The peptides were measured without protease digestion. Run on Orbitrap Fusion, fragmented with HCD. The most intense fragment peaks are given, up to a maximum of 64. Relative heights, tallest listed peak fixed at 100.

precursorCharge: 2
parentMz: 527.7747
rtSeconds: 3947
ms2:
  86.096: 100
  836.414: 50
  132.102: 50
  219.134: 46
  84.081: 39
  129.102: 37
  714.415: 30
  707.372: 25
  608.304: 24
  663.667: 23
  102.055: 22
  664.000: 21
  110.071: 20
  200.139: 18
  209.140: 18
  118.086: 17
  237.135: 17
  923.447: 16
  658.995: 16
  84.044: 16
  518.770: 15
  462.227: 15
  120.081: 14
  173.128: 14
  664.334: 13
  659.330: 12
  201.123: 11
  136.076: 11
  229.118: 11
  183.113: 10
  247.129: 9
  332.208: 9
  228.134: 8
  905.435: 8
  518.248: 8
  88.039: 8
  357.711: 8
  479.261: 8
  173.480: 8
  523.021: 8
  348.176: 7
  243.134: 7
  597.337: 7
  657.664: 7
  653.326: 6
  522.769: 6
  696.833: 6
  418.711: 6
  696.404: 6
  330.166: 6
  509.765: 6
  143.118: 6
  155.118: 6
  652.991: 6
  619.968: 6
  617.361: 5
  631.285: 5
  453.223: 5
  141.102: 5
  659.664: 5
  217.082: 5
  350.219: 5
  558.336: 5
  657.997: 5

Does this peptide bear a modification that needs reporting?
None to report.

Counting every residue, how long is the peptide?
Residues: 9.

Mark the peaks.
| m/z | ion |
|---|---|
| 86.096 | L/I immonium |
| 836.414 | b7+ |
| 132.102 | y1+ |
| 219.134 | y2+ |
| 707.372 | b6+ |
| 608.304 | b5+ |
| 102.055 | E immonium |
| 110.071 | H immonium |
| 209.140 | a2+ |
| 237.135 | b2+ |
| 923.447 | b8+ |
| 84.044 | E-H2O immonium |
| 518.770 | p-H2O++ |
| 462.227 | b8++ |
| 201.123 | y2-H2O+ |
| 229.118 | internal-EV |
| 332.208 | b3-H2O+ |
| 905.435 | b8-H2O+ |
| 479.261 | b4+ |
| 348.176 | y3+ |
| 243.134 | internal-LE |
| 418.711 | b7++ |
| 330.166 | y3-H2O+ |
| 453.223 | b8-H2O++ |
| 217.082 | internal-ES |
| 350.219 | b3+ |

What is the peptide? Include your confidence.
- HVLEEVESL (prob. 99%)